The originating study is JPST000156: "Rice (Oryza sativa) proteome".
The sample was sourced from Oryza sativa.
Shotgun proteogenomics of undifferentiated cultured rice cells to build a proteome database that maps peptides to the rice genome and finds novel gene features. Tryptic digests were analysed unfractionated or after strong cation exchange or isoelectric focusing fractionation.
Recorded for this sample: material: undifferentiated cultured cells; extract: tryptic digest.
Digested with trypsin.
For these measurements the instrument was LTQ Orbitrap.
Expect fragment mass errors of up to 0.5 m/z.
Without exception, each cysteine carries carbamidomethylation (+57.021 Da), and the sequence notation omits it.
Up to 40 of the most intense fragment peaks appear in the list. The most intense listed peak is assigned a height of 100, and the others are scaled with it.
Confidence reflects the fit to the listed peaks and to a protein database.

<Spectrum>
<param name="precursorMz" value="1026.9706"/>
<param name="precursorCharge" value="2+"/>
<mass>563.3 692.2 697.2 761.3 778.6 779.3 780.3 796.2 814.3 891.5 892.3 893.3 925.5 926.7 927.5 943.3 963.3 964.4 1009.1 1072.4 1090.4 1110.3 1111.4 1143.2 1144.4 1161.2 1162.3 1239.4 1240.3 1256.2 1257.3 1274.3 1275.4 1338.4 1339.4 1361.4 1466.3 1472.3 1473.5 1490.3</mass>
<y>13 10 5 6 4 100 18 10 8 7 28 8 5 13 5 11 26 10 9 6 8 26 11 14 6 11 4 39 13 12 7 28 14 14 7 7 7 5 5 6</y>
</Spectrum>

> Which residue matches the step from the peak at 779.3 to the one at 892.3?
The gap amounts to 113.0; the matching residue is leucine or isoleucine (L/I) at residue mass 113.1.

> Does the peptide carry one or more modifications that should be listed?
Nope.

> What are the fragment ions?
563.3: y5
692.2: y6
697.2: b7-H2O
761.3: y7-H2O
779.3: y7
780.3: y7 M+1
796.2: b8-H2O
814.3: b8
891.5: y16^2
892.3: y8
893.3: y8 M+1
925.5: b9-H2O
926.7: y17^2
943.3: b9
963.3: y9
964.4: y9 M+1
1072.4: b10-H2O
1090.4: b10
1110.3: y10
1111.4: y10 M+1
1161.2: b11
1162.3: b11 M+1
1239.4: y11
1240.3: y11 M+1
1274.3: b12
1275.4: b12 M+1
1338.4: y12
1339.4: y12 M+1
1361.4: b13
1473.5: b14-NH3

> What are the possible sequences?
SLAEGEQVEFAISESEDGR
Certainty: high

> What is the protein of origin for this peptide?
Glycine-rich protein 2 (OJ1020_C02.12, A0A0P0VE43), residues 46 to 64.

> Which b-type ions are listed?
b8, b9, b10, b11, b12 and b13.

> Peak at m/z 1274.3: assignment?
The identity of the m/z 1274.3 peak is b12: the first 12 residues (SLAEGEQVEFAI), charge 1+.